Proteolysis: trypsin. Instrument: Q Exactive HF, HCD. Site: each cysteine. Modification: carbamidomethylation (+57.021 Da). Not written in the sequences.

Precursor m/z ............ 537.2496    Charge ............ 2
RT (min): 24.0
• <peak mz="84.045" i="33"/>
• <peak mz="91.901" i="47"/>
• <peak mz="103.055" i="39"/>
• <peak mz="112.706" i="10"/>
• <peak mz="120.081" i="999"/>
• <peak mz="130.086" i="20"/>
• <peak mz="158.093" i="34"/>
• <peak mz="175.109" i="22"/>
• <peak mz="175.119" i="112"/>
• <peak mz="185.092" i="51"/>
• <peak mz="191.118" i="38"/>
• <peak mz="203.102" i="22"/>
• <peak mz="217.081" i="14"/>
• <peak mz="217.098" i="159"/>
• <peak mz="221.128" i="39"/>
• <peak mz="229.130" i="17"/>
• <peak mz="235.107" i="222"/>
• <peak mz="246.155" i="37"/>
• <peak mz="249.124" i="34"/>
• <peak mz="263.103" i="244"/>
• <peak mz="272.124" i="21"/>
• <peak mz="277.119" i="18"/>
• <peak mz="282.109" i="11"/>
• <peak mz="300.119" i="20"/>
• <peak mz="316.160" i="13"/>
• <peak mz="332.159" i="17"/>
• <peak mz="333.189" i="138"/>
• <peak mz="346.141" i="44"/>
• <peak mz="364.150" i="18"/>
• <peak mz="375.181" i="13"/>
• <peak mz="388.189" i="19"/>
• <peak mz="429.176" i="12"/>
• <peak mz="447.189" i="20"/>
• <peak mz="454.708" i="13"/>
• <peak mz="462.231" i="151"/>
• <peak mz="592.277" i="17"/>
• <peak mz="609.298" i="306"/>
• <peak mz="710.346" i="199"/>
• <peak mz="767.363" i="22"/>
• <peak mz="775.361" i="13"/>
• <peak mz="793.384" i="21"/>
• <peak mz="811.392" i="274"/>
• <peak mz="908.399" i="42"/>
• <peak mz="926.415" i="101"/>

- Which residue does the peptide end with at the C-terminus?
  Residue: arginine (R).

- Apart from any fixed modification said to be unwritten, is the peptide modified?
  No modifications to list.

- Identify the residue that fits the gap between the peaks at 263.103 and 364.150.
  The gap is 101.047, which matches threonine (T), residue mass 101.048.

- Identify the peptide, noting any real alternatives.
  FDTTFESAR [0.99]

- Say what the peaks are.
  175.12,y1
246.16,y2
333.19,y3
462.23,y4
609.30,y5
710.35,y6
811.39,y7
926.42,y8
263.10,b2
364.15,b3
158.09,y1-NH3
229.13,y2-NH3
316.16,y3-NH3
592.28,y5-NH3
793.38,y7-H2O
454.71,y8-H2O++
346.14,b3-H2O
447.19,b4-H2O
235.11,a2
175.11,TT-CO internal
185.09,TT-H2O internal
203.10,TT internal
217.08,DT internal
221.13,TF-CO internal
249.12,TF internal
277.12,FE internal
84.05,imm E-H2O
120.08,imm F

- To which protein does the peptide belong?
  NAD-dependent protein deacylase sirtuin-6 (SIRT6, Q8N6T7), residues 82 to 90.

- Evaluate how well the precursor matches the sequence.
  The m/z should be 537.2485 in theory, so the error is +2.0 ppm.